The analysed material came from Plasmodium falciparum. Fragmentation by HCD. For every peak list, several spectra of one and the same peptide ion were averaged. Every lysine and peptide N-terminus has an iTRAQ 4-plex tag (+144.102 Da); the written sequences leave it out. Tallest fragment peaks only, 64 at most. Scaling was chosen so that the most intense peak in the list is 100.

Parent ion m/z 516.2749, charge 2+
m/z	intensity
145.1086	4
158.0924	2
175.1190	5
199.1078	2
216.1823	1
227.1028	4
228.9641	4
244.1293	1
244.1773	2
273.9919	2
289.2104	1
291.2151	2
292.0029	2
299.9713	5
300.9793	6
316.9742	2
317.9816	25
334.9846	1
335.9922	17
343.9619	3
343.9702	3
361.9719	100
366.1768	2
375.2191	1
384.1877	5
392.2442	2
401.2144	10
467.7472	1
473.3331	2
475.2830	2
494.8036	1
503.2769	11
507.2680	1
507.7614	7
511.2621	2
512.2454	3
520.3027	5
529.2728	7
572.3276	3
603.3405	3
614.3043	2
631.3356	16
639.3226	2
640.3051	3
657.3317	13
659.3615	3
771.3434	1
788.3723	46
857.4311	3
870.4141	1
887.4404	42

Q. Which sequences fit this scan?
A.
* VMQQPER, 0.99

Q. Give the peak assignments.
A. [(145.1086, "cleaved tag"), (158.0924, "y1-NH3"), (175.1190, "y1"), (216.1823, "a1"), (244.1773, "b1"), (375.2191, "b2"), (384.1877, "y3-NH3"), (401.2144, "y3"), (475.2830, "a3"), (503.2769, "b3"), (507.2680, "prec-H2O^2+"), (507.7614, "prec-NH3^2+"), (511.2621, "y4-H2O"), (512.2454, "y4-NH3"), (529.2728, "y4"), (603.3405, "a4"), (614.3043, "b4-NH3"), (631.3356, "b4"), (639.3226, "y5-H2O"), (640.3051, "y5-NH3"), (657.3317, "y5"), (771.3434, "y6-NH3"), (788.3723, "y6"), (857.4311, "b6")]

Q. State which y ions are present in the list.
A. y1, y3, y4, y5 and y6.

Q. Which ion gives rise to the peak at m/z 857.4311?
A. It is b6 at m/z 857.4311: the first 6 residues (VMQQPE), charge 1+.

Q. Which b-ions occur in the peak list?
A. b1, b2, b3, b4 and b6.